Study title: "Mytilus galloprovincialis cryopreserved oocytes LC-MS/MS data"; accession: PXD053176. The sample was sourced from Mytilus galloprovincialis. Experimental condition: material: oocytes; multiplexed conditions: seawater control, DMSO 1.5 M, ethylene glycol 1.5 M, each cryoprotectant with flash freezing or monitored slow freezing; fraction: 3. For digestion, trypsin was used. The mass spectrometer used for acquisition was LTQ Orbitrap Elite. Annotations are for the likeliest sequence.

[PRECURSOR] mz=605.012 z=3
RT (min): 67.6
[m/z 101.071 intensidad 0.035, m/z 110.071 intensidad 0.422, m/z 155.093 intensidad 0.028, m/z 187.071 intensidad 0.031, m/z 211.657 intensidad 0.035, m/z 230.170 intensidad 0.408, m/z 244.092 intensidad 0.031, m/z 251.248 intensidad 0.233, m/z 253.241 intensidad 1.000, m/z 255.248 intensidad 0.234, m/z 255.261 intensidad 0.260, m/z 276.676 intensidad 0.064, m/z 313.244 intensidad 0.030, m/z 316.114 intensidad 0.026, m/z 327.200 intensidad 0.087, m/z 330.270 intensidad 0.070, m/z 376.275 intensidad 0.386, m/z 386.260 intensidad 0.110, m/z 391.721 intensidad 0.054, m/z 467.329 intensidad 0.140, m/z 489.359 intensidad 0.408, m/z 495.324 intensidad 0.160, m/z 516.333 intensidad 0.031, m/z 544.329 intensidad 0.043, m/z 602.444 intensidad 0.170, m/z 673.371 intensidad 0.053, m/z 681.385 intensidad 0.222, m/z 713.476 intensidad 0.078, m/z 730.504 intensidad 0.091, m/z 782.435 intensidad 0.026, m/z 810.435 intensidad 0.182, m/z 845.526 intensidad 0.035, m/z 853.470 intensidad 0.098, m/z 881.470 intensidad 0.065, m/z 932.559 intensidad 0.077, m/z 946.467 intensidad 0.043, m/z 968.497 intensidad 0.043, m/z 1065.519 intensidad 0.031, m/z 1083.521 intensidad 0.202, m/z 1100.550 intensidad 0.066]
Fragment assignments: y1+ +K(tmt) at 376.275, y2+ +L at 489.359, y3+ +L at 602.444, y4+ +Q at 730.504, y5+ +D at 845.526, y6+ +S at 932.559, b2+ +HK(tmt) at 495.324, b3++ +G at 276.676, b4+ +E at 681.385, b5+ +E at 810.435, b6+ +A at 881.470, b7+ +S at 968.497, b8+ +D at 1083.521, y4-NH3+ at 713.476, b8-H2O+ at 1065.519, a2+ at 467.329, a5+ at 782.435, a6+ at 853.470, int GE at 187.071, int DQ at 244.092, int GEE at 316.114, int K(tmt)GE at 544.329, int K(tmt)GEE at 673.371, Imm-Q at 101.071, Imm-H at 110.071, cleaved tag at 230.170
Leading candidate: HK(tmt)GEEASDQLLK(tmt)
Chance of being right: 0.99
PTMs: a TMT 6/10/11-plex tag on K2 and a TMT 6/10/11-plex tag on K12
Matched intensity: 61%
Backbone bonds with an ion: 10 of 11
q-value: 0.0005
Neutral mass: 1812.014 Da